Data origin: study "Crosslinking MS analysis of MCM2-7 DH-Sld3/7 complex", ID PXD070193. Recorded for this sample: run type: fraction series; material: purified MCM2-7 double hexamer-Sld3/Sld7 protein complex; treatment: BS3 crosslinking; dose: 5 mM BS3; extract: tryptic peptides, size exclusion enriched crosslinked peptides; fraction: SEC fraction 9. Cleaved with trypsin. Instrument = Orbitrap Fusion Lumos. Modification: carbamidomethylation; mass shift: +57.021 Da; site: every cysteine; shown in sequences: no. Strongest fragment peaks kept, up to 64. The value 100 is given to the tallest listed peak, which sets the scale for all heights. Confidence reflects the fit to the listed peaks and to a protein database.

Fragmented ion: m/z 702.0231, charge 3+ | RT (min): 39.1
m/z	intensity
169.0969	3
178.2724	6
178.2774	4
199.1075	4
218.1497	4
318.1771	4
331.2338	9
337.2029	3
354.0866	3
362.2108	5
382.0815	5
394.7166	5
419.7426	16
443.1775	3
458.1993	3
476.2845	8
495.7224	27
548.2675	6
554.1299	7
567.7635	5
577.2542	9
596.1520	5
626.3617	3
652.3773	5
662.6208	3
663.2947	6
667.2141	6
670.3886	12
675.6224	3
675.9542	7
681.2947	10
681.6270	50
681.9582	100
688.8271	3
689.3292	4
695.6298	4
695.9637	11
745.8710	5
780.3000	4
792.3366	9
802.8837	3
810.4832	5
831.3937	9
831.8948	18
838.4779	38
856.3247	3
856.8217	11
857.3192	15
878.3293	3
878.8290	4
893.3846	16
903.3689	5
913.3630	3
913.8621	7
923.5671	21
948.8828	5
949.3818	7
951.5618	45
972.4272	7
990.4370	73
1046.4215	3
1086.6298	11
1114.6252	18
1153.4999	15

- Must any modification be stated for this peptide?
  No, there is none to report.

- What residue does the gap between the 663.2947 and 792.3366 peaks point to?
  The separation is 129.0419, consistent with glutamate (E) at residue mass 129.0426.

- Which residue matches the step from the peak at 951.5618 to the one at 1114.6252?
  The separation is 163.0634, consistent with tyrosine (Y) at residue mass 163.0633.

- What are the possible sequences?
  #1 TTRIPTPAIYPTEDTEGNK [secure]

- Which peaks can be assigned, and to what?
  {"y9": 990.4370, "b9": 951.5618, "b8": 838.4779, "y9++": 495.7224, "a9": 923.5671, "b10": 1114.6252, "y8": 893.3846, "b8++": 419.7426, "y10": 1153.4999, "b6": 670.3886, "a10": 1086.6298, "y7": 792.3366, "y10++": 577.2542, "b9++": 476.2845, "y9-H2O": 972.4272, "y5": 548.2675, "y6": 663.2947, "b6-H2O": 652.3773, "a8": 810.4832, "internal PT": 199.1075, "y3": 318.1771, "internal PTED": 443.1775, "internal PA": 169.0969}

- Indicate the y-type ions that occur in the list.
  y3, y5, y6, y7, y8, y9 and y10.

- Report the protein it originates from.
  DNA replication licensing factor MCM3 (MCM3, P24279), residues 222 to 240.

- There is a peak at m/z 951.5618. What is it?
  The peak at m/z 951.5618 comes from b9, that is, the first 9 residues (TTRIPTPAI), charge 1+.

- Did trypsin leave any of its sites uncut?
  The number of missed sites is 1: after R3.